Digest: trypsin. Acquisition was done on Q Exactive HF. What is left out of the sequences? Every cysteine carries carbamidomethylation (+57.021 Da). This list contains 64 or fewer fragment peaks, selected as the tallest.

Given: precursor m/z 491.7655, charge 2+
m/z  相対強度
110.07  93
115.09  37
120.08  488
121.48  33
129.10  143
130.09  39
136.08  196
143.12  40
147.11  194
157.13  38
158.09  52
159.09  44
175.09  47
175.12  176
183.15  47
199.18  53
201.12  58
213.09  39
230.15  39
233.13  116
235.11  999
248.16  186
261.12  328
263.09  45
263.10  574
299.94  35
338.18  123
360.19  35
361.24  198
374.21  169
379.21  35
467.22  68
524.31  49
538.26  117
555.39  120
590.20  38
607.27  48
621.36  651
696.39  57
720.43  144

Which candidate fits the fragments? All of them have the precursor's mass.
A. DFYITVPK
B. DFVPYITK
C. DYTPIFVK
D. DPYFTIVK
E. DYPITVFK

B

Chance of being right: 99%
Assignments: y1 (147.11), y2 (248.16), y3 (361.24), y4 (524.31), y5 (621.36), y6 (720.43), b2 (263.10), y1-H2O (129.10), y1-NH3 (130.09), y2-H2O (230.15), a2 (235.11), internal PY-CO (233.13), internal PY (261.12), internal VPY (360.19), internal PYI (374.21), imm. F (120.08), imm. Y (136.08)